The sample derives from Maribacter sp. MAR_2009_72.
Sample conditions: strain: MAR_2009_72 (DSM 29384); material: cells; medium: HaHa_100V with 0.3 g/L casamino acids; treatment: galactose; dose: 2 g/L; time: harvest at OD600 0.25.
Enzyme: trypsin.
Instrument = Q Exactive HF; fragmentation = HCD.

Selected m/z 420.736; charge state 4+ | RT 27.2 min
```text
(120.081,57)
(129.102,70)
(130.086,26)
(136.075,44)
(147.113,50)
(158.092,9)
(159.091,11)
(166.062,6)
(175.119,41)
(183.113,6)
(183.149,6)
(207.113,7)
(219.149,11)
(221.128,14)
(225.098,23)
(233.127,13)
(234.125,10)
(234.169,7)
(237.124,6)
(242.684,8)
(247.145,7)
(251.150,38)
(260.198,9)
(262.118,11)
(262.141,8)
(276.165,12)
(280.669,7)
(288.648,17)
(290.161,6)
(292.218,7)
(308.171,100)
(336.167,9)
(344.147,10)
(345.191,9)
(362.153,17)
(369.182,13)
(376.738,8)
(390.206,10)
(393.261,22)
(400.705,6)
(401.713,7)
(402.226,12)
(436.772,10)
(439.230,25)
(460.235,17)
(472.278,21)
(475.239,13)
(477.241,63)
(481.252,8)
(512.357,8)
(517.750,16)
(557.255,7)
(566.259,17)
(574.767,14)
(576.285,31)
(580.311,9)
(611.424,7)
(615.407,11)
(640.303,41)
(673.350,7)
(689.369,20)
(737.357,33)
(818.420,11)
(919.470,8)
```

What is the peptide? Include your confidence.
KKGVVVFNAPYSNTR
Confidence: high

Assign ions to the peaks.
120.081 imm F, 129.102 b2++, 136.075 imm Y, 158.092 y1-NH3, 175.119 y1, 276.165 y2, 369.182 y6++, 390.206 y3, 436.772 b8++, 477.241 y4, 512.357 b5, 611.424 b6, 640.303 y5, 737.357 y6

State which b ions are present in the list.
b2, b5, b6 and b8.